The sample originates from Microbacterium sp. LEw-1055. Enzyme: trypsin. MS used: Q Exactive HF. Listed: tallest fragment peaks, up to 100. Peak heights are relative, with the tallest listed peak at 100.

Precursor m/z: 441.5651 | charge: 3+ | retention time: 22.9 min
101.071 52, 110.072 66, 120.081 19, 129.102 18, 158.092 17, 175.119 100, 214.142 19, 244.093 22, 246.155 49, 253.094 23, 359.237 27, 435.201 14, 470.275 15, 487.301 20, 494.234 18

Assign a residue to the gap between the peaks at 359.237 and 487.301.
Between the peaks lies a gap of 128.064, matching glutamine (Q), for which the residue mass is 128.059.

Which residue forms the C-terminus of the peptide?
Arginine, symbol R.

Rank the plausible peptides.
IQHDVQDQLAR [very strong]

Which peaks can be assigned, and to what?
Q immonium 101.07, H immonium 110.07, y1-NH3 158.09, y1 175.12, internal QD 244.09, y2 246.16, internal HD 253.09, y3 359.24, y4-NH3 470.28, y4 487.30, b4 494.23

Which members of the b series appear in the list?
b4.